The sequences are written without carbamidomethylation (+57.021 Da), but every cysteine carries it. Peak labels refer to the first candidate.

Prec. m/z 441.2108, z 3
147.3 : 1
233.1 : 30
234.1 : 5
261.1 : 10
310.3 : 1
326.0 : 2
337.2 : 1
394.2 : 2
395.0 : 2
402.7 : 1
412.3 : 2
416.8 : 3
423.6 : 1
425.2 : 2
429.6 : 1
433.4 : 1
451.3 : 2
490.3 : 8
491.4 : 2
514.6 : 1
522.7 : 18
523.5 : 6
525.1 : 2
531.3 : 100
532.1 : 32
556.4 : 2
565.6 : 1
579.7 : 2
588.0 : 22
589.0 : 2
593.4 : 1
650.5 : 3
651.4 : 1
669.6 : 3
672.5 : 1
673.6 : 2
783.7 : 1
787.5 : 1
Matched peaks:
y4: 490.3
y5 +C: 650.5
y6(2+) +H: 394.2
y7(2+) +N: 451.3
y8(2+) +C: 531.3
y9(2+) +I: 588.0
b2 +FI: 261.1
b6(2+): 416.8
a2: 233.1
y4 isotope: 491.4
y5 isotope: 651.4
Shortlist:
1) FICNHCPFVK (0.99)
Mods: only the fixed ones | Error: -0.1 ppm | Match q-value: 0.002 | Protein's organism: Thermaerobacillus caldiproteolyticus | Measured neutral mass: 1320.611 Da | Peptide ends: one end was not made by the enzyme | Order not fixed by the main ion series: P7-K10

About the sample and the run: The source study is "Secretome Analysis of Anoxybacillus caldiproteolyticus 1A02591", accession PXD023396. Source species: Thermaerobacillus caldiproteolyticus. Sample details: strain: 1A02591; material: culture supernatant (secretome); medium: casein medium (0.3% casein, 0.2% yeast extract, artificial seawater, pH 7.5); time: 12 h growth at 55°C; extract: TCA/acetone precipitated proteins, trypsin digest; genome: JAEILW000000000. The digest was prepared with trypsin. Acquired on LTQ Orbitrap Elite with CID. The fragment scans are low resolution (about ±0.5 m/z).